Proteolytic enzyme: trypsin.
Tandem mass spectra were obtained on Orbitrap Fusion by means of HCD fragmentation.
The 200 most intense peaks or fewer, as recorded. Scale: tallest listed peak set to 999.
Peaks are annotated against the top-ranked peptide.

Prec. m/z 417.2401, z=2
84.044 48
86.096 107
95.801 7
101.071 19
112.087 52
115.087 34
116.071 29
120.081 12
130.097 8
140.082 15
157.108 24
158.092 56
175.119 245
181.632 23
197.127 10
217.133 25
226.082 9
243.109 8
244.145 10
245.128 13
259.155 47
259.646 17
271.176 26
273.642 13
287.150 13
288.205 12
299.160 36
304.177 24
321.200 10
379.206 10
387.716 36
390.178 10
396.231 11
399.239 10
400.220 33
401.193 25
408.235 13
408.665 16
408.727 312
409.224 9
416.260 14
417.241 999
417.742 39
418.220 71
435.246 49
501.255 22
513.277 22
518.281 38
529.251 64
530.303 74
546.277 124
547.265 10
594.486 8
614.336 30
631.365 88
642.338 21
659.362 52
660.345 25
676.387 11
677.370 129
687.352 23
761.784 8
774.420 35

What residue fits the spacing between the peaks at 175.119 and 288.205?
Gap: 113.086 | Match: leucine or isoleucine (L/I) | Residue mass: 113.084

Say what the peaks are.
175.119 y1, 288.205 y2, 530.303 y5, 677.370 y6, 304.177 b2, 546.277 b5, 273.642 b5^2, 659.362 b6, 157.108 y1-18, 158.092 y1-17, 271.176 y2-17, 513.277 y5-17, 660.345 y6-17, 287.150 b2-17, 401.193 b4-17, 529.251 b5-17, 642.338 b6-17, 518.281 a5, 631.365 a6, 408.235 precursor-18^2, 408.727 precursor-17^2, 417.241 precursor^2, 243.109 int GGQ, 390.178 int FGGQ, 84.044 immonium Q-17, 86.096 immonium L/I, 101.071 immonium Q, 112.087 immonium R-17, 120.081 immonium F, 417.742 precursor^2 iso1

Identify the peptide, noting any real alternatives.
1) RFGGQIR - 0.90